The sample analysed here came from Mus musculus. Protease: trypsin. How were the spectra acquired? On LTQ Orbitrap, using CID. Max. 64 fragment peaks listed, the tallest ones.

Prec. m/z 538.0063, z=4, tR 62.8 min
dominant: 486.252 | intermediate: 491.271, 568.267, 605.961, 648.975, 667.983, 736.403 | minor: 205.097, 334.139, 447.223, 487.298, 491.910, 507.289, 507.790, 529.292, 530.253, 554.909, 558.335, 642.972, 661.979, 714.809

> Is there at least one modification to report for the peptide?
No, there is none to report.

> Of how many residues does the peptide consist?
The peptide has 18 residues.

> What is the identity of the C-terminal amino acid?
Arginine, symbol R.

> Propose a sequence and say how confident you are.
FGEINDQDRTDHYAQALR (prob. 99%)

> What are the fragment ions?
b2 205.097
b3 334.139
b4 447.223
y4 487.298
y12+++ 491.910
y13+++ 530.253
b14+++ 554.909
y5 558.335
y14+++ 568.267
y15+++ 605.961
y16+++ 648.975
y17+++ 667.983
b12++ 714.809

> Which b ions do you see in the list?
b2, b3, b4, b12 and b14.